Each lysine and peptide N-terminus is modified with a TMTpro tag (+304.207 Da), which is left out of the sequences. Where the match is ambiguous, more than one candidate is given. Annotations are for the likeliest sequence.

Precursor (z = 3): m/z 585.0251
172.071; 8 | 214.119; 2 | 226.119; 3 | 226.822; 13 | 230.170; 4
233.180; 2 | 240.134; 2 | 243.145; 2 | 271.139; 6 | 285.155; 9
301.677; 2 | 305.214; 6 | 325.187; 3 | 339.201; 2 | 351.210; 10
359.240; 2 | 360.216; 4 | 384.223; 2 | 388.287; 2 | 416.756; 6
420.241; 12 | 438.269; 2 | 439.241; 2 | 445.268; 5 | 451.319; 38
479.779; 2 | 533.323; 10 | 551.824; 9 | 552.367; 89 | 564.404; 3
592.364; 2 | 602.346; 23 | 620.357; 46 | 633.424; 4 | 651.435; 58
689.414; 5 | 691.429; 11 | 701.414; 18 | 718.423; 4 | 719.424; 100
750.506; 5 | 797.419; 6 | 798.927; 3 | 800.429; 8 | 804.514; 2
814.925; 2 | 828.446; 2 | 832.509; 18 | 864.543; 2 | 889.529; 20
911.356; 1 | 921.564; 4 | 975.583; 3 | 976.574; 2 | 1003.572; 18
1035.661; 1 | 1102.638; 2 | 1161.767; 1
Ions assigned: 172.071 internal GN | 214.119 internal NV | 271.139 internal GNV | 285.155 internal IGN | 305.214 cleaved tag | 384.223 internal VIGN | 420.241 b1 | 451.319 y1 | 533.323 b2 | 552.367 y2 | 592.364 a3 | 602.346 b3-H2O | 620.357 b3 | 633.424 y3-H2O | 651.435 y3 | 691.429 a4 | 701.414 b4-H2O | 719.424 b4 | 750.506 y4 | 804.514 a5 | 832.509 b5 | 864.543 y5 | 889.529 b6 | 921.564 y6 | 975.583 a7 | 1003.572 b7 | 1102.638 b8
What it could be:
1) DLSVIGNVVTK, very likely
Modifications: only the fixed ones
Calculated monoisotopic mass: 1752.0642 Da
Error: -6.1 ppm
Bond coverage: 10 of 10
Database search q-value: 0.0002
Source protein: Organic solvent tolerance-like N-terminal domain-containing protein (Bd0840, Q6MPL1)
Measured neutral mass: 1752.053 Da

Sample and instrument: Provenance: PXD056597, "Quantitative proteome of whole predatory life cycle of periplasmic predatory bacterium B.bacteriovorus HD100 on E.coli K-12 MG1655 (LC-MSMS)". Sample species: Bdellovibrio bacteriovorus HD100. The sample: strain: HD100 and K-12 MG1655; material: cell pellet; genotype: wild type; medium: Ca/HEPES buffer. Digestion protease: trypsin. Acquisition instrument: Orbitrap Fusion Lumos.